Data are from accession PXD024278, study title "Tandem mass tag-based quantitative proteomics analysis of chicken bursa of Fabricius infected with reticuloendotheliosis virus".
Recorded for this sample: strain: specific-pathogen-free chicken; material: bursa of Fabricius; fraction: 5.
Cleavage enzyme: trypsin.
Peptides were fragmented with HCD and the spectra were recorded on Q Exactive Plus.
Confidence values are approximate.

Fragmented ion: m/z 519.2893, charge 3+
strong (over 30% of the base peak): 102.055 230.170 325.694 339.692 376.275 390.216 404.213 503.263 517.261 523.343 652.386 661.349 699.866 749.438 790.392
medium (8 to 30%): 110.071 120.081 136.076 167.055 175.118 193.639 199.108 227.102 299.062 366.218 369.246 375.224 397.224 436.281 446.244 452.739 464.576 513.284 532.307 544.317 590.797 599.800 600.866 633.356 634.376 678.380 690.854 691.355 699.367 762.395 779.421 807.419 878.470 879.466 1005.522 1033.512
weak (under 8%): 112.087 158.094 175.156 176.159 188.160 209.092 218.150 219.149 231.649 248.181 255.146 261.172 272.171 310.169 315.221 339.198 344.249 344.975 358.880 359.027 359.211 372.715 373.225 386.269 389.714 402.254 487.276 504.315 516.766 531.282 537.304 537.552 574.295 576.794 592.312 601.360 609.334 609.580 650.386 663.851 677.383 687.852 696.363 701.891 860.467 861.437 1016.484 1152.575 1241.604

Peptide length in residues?
8 residues long.

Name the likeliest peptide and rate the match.
(tmt)-RYEEPEFK(tmt)
Estimated confidence: 99%
Competing matches: n/a

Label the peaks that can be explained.
230.170 [intact tag]; 523.343 [y2]; 749.438 [y4]; 376.275 [y1]; 404.213 [b4 2+]; 339.692 [b3 2+]; 661.349 [b3-NH3]; 790.392 [b4-NH3]; 102.055 [imm E]; 517.261 [b6 2+]; 652.386 [y3]; 532.307 [b2-NH3]; 120.081 [imm F]; 807.419 [b4]; 227.102 [int(EP)]; 452.739 [b5 2+]; 678.380 [b3]; 1033.512 [b6]; 375.224 [y4 2+]; 634.376 [y3-H2O]; 199.108 [int(EP-CO)]; 513.284 [p-H2O 3+]; 193.639 [b1 2+]; 366.218 [y4-H2O 2+]; 779.421 [a4]; 136.076 [imm Y]; 1005.522 [a6]; 590.797 [b7 2+]; 386.269 [b1]; 576.794 [y7-H2O 2+]; 112.087 [imm R-NH3]; 1016.484 [b6-NH3]; 650.386 [a3]; 1152.575 [y7-H2O]; 860.467 [y5-H2O]; 209.092 [int(EP-H2O)]